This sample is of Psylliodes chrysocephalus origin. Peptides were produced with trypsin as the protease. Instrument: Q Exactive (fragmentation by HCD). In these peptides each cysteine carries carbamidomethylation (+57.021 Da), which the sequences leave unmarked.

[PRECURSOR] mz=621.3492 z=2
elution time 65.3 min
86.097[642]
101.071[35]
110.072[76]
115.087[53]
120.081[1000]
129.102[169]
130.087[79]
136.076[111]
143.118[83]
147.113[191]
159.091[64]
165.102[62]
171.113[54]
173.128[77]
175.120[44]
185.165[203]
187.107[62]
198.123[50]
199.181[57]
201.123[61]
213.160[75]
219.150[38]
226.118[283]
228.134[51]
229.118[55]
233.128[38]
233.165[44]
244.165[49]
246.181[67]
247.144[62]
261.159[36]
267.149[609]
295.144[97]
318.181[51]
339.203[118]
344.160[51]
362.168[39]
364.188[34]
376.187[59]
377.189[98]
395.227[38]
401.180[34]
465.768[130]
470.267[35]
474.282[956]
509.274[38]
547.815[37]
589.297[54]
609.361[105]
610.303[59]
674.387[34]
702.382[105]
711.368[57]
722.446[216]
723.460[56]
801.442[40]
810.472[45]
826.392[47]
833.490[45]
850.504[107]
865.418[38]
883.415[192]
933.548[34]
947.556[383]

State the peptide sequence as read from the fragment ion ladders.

The precursor's neutral mass is 1240.684 Da, given m/z 621.3492 and charge 2+.

The y ions, taken from the C-terminus, build up from water plus a proton (19.018):
y1 147.113: +128.095 = K
y2 246.181: +99.068 = V
y? 609.361: +363.180 = residues not identified by this step
y? 722.446: +113.085 = L/I
y? 850.504: +128.058 = Q
y? 947.556: +97.052 = P
What is left from the last y ion to MH+: 294.14 = tentatively F + F

These singly charged ions give only part of the sequence: {294.14}PQL{363.180}VK. L is written for L/I.

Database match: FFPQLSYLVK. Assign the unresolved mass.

FF accounts for the 294.14 gap (calc. 294.137).
SYL accounts for the 363.180 gap (calc. 363.179).
Peptide mass: 1240.686 Da (calculated).

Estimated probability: 0.99
Ion assignments: 86.097 (L/I immonium), 101.071 (Q immonium), 120.081 (F immonium), 129.102 (y(1)-H2O), 130.087 (y(1)-NH3), 136.076 (Y immonium), 147.113 (y(1)), 173.128 (int. LS-CO), 185.165 (int. LV-CO), 198.123 (int. PQ-CO), 201.123 (int. LS), 213.160 (int. LV), 226.118 (int. PQ), 246.181 (y(2)), 267.149 (a(2)), 295.144 (b(2)), 339.203 (int. PQL), 364.188 (int. LSY), 465.768 (y(8)-NH3^2+), 474.282 (y(8)^2+), 547.815 (y(9)^2+), 589.297 (int. PQLSY), 609.361 (y(5)), 702.382 (int. PQLSYL), 722.446 (y(6)), 850.504 (y(7)), 865.418 (b(7)-H2O), 947.556 (y(8))